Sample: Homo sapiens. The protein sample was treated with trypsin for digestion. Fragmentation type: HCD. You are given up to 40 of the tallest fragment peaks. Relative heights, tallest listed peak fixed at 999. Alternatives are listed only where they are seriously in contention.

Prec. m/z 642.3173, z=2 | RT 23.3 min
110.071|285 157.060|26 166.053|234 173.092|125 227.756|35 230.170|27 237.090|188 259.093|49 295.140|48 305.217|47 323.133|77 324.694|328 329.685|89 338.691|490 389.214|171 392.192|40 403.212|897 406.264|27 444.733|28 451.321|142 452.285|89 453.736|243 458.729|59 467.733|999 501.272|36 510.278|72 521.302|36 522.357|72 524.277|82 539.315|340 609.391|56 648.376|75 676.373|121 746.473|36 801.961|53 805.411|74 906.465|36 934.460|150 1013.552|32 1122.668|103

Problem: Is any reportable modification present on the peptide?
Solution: Yes. On the peptide: a TMTpro tag on the N-terminus and oxidation on M8.

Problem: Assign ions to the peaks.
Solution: 110.071 Imm-H | 166.053 y1 | 173.092 y2-CH4SO | 237.090 y2 | 259.093 internal-EE | 305.217 cleaved tag | 403.212 b4^2 | 452.285 b1 | 458.729 b5-H2O^2 | 467.733 b5^2 | 521.302 b2-H2O | 524.277 b6^2 | 539.315 b2 | 648.376 a3 | 676.373 b3 | 805.411 b4 | 906.465 a5 | 934.460 b5

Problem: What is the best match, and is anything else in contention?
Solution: (tmtpro)-FSHEEIAM(ox) (0.99)

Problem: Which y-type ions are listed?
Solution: y1 and y2.

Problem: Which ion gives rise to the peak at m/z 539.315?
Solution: mz=539.315; ion=b2; description=the first 2 residues (FS), charge 1+